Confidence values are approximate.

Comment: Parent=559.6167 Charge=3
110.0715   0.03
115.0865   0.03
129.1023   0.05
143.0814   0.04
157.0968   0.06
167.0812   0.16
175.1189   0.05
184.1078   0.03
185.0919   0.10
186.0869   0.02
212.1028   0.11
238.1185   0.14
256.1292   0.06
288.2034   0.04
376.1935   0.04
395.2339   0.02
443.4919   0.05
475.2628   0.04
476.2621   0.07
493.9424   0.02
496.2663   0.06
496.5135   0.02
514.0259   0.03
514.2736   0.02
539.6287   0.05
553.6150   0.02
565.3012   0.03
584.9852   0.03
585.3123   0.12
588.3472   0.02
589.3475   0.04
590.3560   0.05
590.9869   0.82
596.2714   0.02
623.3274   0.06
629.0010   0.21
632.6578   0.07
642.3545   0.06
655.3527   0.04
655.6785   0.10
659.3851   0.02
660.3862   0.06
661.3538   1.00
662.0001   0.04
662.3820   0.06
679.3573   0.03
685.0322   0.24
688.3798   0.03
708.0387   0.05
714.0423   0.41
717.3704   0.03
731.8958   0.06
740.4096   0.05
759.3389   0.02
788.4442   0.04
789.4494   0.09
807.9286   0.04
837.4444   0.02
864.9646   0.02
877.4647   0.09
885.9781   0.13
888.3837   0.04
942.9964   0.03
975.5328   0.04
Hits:
1) [Gln->pyro-Glu]-QAARDAYEKGKETAR (fairly high)
Matched intensity: 22%
Assigned peaks:
y1	175.1189
y7++	395.2339
precursor-H2O+++	553.6150
b6	596.2714
y6	661.3538
b7	759.3389
y7	789.4494
b8	888.3837

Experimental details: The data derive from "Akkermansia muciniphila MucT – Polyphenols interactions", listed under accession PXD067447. Origin (species): Akkermansia muciniphila ATCC BAA-835. Experimental condition: strain: MucT (ATCC BAA-835); material: cells; medium: basal medium; treatment: vehicle control; time: 21 h. Proteolysis: trypsin. Acquired on Orbitrap Exploris 480 with HCD.